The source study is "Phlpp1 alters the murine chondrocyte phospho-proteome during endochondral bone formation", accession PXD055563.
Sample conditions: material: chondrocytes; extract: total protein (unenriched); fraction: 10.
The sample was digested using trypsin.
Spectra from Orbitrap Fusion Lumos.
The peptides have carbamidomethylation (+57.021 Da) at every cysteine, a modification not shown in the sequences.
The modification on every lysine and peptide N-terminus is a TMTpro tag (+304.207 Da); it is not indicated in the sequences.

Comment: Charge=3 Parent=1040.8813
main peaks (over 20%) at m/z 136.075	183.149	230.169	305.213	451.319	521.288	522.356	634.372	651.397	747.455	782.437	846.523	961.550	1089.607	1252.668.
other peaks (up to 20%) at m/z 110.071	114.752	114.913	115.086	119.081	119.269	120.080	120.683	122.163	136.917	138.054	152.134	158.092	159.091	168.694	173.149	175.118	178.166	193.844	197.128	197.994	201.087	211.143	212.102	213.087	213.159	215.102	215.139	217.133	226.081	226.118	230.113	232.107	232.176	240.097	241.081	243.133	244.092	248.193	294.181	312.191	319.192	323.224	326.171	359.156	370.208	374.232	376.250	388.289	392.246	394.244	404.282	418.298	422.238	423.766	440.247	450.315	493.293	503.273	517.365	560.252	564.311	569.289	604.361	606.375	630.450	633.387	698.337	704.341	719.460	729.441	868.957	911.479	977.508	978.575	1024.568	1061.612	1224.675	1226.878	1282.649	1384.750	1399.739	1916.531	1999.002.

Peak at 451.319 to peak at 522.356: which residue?
A difference of 71.037 is observed; it matches alanine (A), residue mass 71.037.

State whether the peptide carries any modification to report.
No reportable modification.

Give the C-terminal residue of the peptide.
K, that is, lysine.

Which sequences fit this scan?
* SELLVDQYFPLTQEELEMEAK	99%

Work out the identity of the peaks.
120.080 = imm. F, 136.075 = imm. Y, 183.149 = internal PL-CO, 197.128 = internal LT-H2O, 201.087 = internal EA, 211.143 = internal PL, 212.102 = internal TQ-H2O, 213.159 = internal LV, 215.102 = internal VD, 215.139 = internal LT, 230.113 = internal TQ, 243.133 = internal EL, 244.092 = internal DQ, 294.181 = internal PLT-H2O, 305.213 = tag ion, 312.191 = internal PLT, 359.156 = internal TQE, 392.246 = b1+, 440.247 = internal PLTQ, 451.319 = y1+, 493.293 = a2+, 503.273 = b2-H2O+, 521.288 = b2+, 522.356 = y2+, 569.289 = internal PLTQE, 606.375 = a3+, 633.387 = y3-H2O+, 634.372 = b3+, 651.397 = y3+, 698.337 = internal PLTQEE, 719.460 = a4+, 729.441 = b4-H2O+, 747.455 = b4+, 782.437 = y4+, 846.523 = b5+, 911.479 = y5+, 961.550 = b6+, 1024.568 = y6+, 1061.612 = a7+, 1089.607 = b7+, 1224.675 = a8+, 1252.668 = b8+, 1282.649 = y8+, 1399.739 = b9+

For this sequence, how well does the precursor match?
Calculated m/z: 1040.8817; error: -0.4 ppm.

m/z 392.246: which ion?
At m/z 392.246 the ion is b1+, which denotes the first residue (S), charge 1+.

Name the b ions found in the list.
b1, b2, b3, b4, b5, b6, b7, b8 and b9.